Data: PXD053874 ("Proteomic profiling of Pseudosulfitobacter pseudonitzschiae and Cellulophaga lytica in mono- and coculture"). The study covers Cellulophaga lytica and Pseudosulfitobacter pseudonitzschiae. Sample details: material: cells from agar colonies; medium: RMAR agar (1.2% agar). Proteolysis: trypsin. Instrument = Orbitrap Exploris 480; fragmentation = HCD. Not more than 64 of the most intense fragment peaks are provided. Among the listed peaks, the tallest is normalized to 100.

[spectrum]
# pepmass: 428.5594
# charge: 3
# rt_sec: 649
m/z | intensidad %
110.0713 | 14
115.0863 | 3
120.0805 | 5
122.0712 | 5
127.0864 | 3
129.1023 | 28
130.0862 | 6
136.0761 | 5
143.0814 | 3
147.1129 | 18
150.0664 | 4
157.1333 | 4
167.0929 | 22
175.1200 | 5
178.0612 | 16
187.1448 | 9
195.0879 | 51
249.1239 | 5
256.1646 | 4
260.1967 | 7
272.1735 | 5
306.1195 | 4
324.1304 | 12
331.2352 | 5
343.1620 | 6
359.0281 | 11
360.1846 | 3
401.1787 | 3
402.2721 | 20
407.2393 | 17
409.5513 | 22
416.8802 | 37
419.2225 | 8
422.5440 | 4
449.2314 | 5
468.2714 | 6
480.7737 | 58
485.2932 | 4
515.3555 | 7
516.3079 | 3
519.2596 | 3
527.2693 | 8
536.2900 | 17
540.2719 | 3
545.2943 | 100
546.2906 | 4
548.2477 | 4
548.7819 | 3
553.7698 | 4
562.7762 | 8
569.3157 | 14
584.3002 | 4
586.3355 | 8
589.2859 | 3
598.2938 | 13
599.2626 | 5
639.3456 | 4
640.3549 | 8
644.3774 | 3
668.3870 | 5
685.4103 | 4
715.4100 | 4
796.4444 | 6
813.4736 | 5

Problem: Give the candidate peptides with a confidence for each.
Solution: GHEFGAVTGRPR
Confidence: 99%

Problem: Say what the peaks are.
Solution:
110.0713 → imm. H
120.0805 → imm. F
167.0929 → a2
175.1200 → y1
195.0879 → b2
272.1735 → y2
306.1195 → b3-H2O
324.1304 → b3
407.2393 → y8^2+
409.5513 → y11^3+
468.2714 → y4-NH3
480.7737 → y9^2+
485.2932 → y4
536.2900 → y10-H2O^2+
545.2943 → y10^2+
569.3157 → y5-NH3
586.3355 → y5
599.2626 → b6
668.3870 → y6-NH3
685.4103 → y6
796.4444 → y8-NH3
813.4736 → y8